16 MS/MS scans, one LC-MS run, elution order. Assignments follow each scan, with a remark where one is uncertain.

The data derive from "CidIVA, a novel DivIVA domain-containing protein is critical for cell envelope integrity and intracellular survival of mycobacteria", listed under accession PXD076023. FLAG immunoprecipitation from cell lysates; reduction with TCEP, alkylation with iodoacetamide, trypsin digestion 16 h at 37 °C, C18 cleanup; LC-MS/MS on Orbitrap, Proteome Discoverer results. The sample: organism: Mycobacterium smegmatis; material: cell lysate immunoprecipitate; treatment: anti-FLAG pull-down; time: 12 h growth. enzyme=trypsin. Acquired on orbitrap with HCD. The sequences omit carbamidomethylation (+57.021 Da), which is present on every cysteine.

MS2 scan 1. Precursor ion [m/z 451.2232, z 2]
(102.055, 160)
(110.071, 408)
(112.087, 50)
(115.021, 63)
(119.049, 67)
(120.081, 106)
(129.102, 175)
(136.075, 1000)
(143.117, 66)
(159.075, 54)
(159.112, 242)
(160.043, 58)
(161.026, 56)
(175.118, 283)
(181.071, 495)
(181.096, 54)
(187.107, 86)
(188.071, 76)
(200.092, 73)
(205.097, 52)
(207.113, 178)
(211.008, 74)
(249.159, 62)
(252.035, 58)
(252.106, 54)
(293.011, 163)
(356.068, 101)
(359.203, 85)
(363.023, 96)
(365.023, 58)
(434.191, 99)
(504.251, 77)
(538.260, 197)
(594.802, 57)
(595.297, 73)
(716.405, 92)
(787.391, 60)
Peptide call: unidentified

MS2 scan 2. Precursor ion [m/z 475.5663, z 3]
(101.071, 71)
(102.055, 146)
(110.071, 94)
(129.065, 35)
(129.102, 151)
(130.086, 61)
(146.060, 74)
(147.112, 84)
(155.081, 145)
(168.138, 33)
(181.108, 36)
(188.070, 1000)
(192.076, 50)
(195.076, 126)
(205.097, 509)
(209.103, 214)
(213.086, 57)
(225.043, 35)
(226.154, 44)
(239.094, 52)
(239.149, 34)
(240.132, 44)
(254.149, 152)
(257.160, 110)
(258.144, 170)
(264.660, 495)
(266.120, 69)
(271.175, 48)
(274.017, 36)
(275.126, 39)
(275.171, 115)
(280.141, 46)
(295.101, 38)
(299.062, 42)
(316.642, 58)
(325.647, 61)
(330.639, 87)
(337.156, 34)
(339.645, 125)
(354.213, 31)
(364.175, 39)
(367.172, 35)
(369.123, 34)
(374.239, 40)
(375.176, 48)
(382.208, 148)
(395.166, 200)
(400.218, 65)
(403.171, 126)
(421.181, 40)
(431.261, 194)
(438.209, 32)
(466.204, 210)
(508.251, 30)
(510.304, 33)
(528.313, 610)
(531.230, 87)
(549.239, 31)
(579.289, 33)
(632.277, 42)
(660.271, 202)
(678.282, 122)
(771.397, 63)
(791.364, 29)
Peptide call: NMERESGLDVFK 20% or YLSSGIATTHCSK 10%
Interpreted peaks for the leading candidate: 102.055 (E immonium), 129.102 (y1-H2O), 130.086 (y1-NH3), 147.112 (y1), 266.120 (b4++), 330.639 (b5++), 531.230 (b4), 632.277 (a5), 660.271 (b5)

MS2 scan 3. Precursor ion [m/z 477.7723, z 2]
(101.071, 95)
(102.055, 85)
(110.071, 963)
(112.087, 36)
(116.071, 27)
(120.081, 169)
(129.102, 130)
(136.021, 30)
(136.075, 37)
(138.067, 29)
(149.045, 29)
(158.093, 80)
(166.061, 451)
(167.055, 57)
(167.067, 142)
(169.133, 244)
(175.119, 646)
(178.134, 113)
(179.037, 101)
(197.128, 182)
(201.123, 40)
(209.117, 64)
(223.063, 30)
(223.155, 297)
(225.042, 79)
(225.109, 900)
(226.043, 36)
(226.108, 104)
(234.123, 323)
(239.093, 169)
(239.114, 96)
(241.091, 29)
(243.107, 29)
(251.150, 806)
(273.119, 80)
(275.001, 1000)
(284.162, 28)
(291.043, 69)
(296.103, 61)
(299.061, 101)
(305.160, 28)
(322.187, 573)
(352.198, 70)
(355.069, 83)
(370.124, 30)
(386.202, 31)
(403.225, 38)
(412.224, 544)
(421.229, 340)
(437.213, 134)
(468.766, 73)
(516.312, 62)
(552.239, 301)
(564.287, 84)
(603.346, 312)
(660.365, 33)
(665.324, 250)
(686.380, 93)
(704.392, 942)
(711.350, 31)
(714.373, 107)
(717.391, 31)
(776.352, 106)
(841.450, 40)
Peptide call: LHTSLLDR 95%
Interpreted peaks: 110.071 (H immonium), 112.087 (R-NH3 immonium), 158.093 (y1-NH3), 175.119 (y1), 201.123 (int. SL), 223.155 (a2), 239.114 (int. HT), 251.150 (b2), 273.119 (y2-NH3), 352.198 (b3), 386.202 (y3-NH3), 403.225 (y3), 412.224 (y7-H2O++), 421.229 (y7++), 468.766 (precursor-H2O++), 516.312 (y4), 603.346 (y5), 686.380 (y6-H2O), 704.392 (y6), 841.450 (y7)

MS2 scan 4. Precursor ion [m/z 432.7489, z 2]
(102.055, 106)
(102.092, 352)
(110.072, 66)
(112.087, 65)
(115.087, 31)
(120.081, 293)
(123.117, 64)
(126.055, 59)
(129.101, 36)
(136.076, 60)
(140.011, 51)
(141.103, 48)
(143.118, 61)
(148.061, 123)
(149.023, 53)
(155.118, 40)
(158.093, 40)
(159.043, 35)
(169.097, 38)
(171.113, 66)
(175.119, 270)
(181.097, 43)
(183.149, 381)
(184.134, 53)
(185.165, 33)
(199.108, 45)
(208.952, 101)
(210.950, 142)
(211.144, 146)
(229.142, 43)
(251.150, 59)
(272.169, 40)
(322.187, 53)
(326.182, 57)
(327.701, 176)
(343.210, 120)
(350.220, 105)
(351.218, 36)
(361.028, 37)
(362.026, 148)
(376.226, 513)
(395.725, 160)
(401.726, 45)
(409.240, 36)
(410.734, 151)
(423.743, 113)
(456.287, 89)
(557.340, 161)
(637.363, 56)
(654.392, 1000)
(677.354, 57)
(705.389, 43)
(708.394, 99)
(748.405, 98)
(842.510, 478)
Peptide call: unidentified

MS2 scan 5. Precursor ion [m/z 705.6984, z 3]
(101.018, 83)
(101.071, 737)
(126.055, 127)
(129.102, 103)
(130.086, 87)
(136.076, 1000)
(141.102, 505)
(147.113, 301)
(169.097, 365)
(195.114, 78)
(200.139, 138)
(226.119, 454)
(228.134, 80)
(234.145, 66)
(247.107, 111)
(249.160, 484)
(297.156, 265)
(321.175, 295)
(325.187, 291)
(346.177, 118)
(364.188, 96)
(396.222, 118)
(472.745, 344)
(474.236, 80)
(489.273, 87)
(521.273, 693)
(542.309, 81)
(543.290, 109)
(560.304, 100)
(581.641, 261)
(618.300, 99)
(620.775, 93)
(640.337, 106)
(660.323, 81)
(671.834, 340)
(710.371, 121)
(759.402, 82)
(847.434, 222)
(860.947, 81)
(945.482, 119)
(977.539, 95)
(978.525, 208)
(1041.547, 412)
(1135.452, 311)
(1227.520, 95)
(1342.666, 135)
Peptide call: not identified

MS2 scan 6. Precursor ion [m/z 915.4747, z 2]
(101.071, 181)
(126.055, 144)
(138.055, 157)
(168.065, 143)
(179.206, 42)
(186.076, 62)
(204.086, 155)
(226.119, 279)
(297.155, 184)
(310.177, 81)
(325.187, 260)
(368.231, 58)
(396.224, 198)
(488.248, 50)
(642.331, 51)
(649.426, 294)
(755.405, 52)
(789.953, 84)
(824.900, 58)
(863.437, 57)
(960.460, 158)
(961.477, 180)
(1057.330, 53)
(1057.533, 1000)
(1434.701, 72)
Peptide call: none found

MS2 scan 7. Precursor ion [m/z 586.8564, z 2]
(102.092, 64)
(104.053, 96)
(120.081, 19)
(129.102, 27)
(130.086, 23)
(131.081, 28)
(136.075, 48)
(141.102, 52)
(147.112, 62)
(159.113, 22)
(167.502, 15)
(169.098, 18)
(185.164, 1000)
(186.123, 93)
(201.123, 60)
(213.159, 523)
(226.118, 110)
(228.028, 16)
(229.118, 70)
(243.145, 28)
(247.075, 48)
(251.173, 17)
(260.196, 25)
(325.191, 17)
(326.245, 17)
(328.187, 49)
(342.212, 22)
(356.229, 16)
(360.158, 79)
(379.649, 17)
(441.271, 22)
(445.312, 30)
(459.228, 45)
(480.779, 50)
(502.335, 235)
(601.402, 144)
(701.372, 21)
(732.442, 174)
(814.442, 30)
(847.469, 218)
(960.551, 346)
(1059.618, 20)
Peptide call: unknown

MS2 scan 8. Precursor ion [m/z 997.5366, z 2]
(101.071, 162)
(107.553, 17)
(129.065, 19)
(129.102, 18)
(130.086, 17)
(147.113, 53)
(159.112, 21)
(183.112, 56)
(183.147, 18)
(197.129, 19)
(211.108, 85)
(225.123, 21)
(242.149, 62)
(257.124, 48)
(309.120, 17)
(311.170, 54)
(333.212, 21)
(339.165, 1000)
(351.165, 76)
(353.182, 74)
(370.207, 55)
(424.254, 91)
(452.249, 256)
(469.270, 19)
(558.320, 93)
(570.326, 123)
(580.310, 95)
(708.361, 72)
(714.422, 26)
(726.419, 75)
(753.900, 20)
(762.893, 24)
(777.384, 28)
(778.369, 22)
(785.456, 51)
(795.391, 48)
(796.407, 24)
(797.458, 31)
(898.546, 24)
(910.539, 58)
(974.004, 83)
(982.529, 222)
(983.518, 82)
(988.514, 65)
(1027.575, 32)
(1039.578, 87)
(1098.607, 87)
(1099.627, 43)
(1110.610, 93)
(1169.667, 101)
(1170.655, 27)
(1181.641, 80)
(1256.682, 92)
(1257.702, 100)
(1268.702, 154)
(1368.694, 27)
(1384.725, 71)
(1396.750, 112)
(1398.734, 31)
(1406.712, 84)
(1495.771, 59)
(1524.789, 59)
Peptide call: (-17.03)-QVQLQQSGSELVRPGASVK 98%
Interpreted peaks: 101.071 (Q immonium), 129.065 (int. GA), 129.102 (y1-H2O), 130.086 (y1-NH3), 147.113 (y1), 183.112 (a2), 211.108 (b2), 242.149 (int. QL), 257.124 (int. QQ), 311.170 (a3), 333.212 (y3), 339.165 (b3), 370.207 (int. QLQ), 424.254 (a4), 452.249 (b4), 558.320 (y6), 580.310 (b5), 708.361 (b6), 714.422 (y7), 777.384 (b7-H2O), 778.369 (b7-NH3), 795.391 (b7), 988.514 (precursor-H2O++), 1181.641 (y12-H2O), 1268.702 (y13-H2O), 1396.750 (y14-H2O), 1524.789 (y15-H2O)

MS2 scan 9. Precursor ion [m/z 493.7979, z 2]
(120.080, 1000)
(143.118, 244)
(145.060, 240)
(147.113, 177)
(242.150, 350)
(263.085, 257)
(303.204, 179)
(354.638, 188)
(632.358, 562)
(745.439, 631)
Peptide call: AGLLTDLGVK 85%
Interpreted peaks: 147.113 (y1), 242.150 (b3), 303.204 (y3), 632.358 (y6), 745.439 (y7)

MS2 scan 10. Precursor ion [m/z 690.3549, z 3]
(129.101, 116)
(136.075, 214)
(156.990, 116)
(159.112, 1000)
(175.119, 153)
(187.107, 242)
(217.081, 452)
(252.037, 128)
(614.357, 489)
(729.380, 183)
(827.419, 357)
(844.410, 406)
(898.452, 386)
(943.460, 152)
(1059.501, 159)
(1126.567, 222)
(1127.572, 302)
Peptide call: LREELGEALDVDDGPTALR 90%
Interpreted peaks: 175.119 (y1), 614.357 (y6), 729.380 (y7), 827.419 (b7), 844.410 (y8), 898.452 (b8), 1126.567 (b10), 1127.572 (b10 M+1)

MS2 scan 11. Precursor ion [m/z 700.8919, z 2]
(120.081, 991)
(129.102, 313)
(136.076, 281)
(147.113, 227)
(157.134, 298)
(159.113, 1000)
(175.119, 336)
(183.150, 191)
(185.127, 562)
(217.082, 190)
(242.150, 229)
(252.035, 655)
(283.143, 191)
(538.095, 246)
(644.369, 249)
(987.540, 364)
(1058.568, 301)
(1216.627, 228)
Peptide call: LAGTATEIEQVLR 95%
Interpreted peaks: 157.134 (a2), 175.119 (y1), 185.127 (b2), 242.150 (b3), 644.369 (y5), 987.540 (y8), 1058.568 (y9), 1216.627 (y11)

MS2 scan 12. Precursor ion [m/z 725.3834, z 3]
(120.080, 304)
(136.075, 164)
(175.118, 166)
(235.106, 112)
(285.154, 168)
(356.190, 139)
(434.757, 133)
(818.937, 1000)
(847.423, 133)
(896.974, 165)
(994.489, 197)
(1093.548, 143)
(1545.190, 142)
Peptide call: SFFGVPSSITAPDGRPVNAVR 90%
Interpreted peaks: 120.080 (F immonium), 175.118 (y1), 235.106 (b2), 285.154 (int. VNA), 434.757 (y8++), 818.937 (y16++), 896.974 (y18++)

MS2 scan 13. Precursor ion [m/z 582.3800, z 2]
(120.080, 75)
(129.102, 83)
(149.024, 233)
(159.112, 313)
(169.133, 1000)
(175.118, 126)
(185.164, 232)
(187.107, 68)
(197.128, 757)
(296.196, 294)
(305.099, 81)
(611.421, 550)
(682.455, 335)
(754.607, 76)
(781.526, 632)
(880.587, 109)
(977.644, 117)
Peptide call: not identified

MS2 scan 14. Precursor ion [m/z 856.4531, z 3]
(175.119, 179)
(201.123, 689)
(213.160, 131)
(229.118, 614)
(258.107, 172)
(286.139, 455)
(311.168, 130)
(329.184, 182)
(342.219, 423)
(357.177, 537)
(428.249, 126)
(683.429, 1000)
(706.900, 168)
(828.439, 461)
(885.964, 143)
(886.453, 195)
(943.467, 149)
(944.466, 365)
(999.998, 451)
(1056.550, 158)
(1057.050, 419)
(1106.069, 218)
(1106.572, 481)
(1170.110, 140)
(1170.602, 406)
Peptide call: VEGAVLLDDQDIYAPGIDPVGVRR 90%
Interpreted peaks: 175.119 (y1), 201.123 (a2), 213.160 (int. VL), 229.118 (b2), 258.107 (int. EGA), 286.139 (b3), 342.219 (y6++), 357.177 (b4), 683.429 (y6), 706.900 (y13++), 828.439 (y15++), 885.964 (y16++), 943.467 (y17++), 999.998 (y18++), 1056.550 (y19++), 1170.110 (y22++)

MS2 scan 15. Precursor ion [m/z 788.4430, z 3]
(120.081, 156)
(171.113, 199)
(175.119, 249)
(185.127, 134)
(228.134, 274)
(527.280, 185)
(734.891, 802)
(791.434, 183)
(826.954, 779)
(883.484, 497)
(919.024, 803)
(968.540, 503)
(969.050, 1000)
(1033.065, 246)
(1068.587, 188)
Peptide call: AGVAEVALALPSAGRDQVLAALDR 90%
Interpreted peaks: 171.113 (int. VA), 175.119 (y1), 185.127 (int. AL), 228.134 (b3), 527.280 (b6), 734.891 (y14++), 791.434 (y15++), 826.954 (y16++), 883.484 (y17++), 919.024 (y18++), 968.540 (y19++), 969.050 (y19++ M+1), 1033.065 (y20++), 1068.587 (y21++)

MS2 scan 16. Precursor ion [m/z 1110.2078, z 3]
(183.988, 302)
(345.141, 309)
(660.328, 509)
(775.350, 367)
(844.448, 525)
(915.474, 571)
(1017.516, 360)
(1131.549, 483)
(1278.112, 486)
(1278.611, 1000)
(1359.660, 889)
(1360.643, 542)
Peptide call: SALDATDTPPPASATSGQTSLDLDTAAIDEALGR 60%
Interpreted peaks: 660.328 (y6), 775.350 (b8), 844.448 (y8), 915.474 (y9), 1017.516 (y20++), 1131.549 (y11), 1359.660 (y13)